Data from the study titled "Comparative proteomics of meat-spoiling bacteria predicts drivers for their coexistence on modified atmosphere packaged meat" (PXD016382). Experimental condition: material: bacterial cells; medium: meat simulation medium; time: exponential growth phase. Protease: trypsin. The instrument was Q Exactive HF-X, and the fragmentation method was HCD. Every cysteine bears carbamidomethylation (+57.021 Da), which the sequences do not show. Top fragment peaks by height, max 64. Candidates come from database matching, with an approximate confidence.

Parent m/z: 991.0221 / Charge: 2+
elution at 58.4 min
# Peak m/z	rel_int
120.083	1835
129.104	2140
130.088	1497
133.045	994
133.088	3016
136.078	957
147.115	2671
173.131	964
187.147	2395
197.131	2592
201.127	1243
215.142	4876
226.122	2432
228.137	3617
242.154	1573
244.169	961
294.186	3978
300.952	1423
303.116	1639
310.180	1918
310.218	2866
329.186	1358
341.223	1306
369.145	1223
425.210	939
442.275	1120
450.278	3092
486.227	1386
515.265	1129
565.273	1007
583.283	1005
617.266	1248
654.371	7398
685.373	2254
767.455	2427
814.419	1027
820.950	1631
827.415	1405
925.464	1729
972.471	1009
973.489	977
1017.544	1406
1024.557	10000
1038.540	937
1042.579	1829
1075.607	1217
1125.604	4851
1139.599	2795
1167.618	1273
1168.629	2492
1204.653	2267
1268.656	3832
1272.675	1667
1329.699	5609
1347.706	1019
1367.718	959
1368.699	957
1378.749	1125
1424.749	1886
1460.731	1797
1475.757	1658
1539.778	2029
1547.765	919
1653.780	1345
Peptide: ITLNN[+0.9840]GVEM[+15.9949]PQIGFGVFK
ID confidence: fairly high
Other candidates: ITLNN[+0.9840]GVEMP[+15.9949]QIGFGVFK, very low
Mods: deamidation on N5 and oxidation on M9
Mass error: +13.6 ppm
Intensity explained: 44%
Bond coverage: 12 of 17
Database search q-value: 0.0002
Species: Brochothrix thermosphacta
Fragment assignments, assuming the first: {"120.083": "imm. F", "129.104": "y1-H2O", "130.088": "y1-NH3", "147.115": "y1", "187.147": "a2", "197.131": "b2-H2O", "215.142": "b2", "294.186": "y2", "310.218": "b3-H2O", "329.186": "internal TLN", "442.275": "b4", "450.278": "y4", "654.371": "y6", "767.455": "y7", "827.415": "y15^2+", "925.464": "y17-H2O^2+", "1075.607": "y10-CH4SO", "1139.599": "y10", "1204.653": "y11-CH4SO", "1268.656": "y11", "1367.718": "y12", "1424.749": "y13", "1539.778": "y14"}